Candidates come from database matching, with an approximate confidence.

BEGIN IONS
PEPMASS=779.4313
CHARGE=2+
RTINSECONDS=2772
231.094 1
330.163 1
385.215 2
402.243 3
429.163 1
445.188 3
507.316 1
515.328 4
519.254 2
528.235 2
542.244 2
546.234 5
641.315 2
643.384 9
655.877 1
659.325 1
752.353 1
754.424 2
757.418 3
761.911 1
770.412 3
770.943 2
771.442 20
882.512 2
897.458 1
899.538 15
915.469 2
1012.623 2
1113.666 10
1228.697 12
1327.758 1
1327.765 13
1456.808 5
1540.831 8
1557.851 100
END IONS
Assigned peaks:
231.094 → b2
330.163 → b3
385.215 → y3-NH3
402.243 → y3
445.188 → b4
515.328 → y4
528.235 → b5-H2O
546.234 → b5
641.315 → b6-H2O
643.384 → y5
655.877 → y11-NH3^2
659.325 → b6
754.424 → y6-NH3
770.412 → precursor-H2O^2
771.442 → y6
882.512 → y7-NH3
897.458 → b8-H2O
899.538 → y7
915.469 → b8
1012.623 → y8
1113.666 → y9
1228.697 → y10
1327.765 → y11
1456.808 → y12
1557.851 → precursor
Interpretation: TEVDTLKQQLQVR
ID confidence: secure, 99%
Formula: C66H116N20O23; Theoretical neutral mass: 1556.8522 Da; Mass error: -2.7 ppm; Intensity explained: 90%; Bonds covered: 10 of 12; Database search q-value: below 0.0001; Neutral mass: 1556.848 Da

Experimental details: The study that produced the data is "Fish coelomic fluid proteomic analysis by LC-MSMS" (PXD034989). Protease: trypsin. What were the spectra measured on? timsTOF Pro.